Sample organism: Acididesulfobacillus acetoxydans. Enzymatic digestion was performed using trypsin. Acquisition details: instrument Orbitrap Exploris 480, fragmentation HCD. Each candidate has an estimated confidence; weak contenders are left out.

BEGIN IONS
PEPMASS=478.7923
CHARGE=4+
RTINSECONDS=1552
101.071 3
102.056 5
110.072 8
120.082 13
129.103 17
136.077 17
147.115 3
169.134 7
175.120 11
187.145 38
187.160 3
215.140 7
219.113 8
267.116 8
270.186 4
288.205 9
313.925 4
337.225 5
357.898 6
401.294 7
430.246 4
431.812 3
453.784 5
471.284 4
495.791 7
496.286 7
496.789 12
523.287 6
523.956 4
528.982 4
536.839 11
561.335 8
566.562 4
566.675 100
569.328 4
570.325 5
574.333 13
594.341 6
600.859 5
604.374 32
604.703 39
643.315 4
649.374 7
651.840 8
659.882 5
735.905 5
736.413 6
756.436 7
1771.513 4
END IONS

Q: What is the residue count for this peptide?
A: It has 16 residues.

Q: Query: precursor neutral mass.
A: 1911.140 Da. Working: subtract the proton mass 1.00728 from the m/z, then multiply by 4.

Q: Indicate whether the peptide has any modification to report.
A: No, nothing to report.

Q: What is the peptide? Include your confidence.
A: TLLRLDEIRESGKILR (confidence 0.99)

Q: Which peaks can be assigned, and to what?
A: immonium E 102.06, y1 175.12, a2 187.15, b2 215.14, y2 288.21, y6++ 337.23, y9+++ 357.90, y3 401.29, y8-NH3++ 471.28, y13+++ 528.98, y14+++ 566.68, y10++ 600.86, y15+++ 604.37, y15+++ isotope 604.70, y11-H2O++ 649.37, b13++ 756.44

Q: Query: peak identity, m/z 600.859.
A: The m/z 600.859 peak is y10++, meaning the last 10 residues (EIRESGKILR), charge 2+.